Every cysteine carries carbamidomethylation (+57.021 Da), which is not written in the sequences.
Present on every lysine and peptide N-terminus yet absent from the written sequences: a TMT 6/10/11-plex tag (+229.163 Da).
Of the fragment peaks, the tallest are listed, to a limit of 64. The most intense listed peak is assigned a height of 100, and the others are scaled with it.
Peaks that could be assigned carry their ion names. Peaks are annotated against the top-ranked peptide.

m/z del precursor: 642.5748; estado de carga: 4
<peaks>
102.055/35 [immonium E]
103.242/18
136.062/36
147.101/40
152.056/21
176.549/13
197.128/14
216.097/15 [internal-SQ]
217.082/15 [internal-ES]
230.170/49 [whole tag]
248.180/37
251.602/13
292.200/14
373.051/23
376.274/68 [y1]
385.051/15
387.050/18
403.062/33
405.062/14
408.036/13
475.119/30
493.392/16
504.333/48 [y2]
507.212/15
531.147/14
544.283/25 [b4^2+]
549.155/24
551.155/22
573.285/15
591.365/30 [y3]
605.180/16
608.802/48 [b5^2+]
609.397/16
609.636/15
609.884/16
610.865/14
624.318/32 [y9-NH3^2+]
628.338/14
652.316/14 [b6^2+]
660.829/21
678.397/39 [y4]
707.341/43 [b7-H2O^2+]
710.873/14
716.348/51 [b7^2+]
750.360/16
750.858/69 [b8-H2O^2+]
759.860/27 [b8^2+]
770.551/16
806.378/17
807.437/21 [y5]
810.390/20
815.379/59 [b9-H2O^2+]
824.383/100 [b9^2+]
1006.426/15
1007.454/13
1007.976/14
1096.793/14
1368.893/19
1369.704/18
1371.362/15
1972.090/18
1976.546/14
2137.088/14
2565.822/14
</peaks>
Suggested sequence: QKY[Phospho]EESQSELESSQK (99%)
Modified residues: phosphorylation on Y3
Backbone bonds with an ion: 11 of 14
Neutral mass: 2566.270 Da
Stretches of unproven order: Q1-E4

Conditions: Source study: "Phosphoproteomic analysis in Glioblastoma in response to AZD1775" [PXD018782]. The sample is from Homo sapiens. Digestion of the proteins employed trypsin. These are HCD spectra.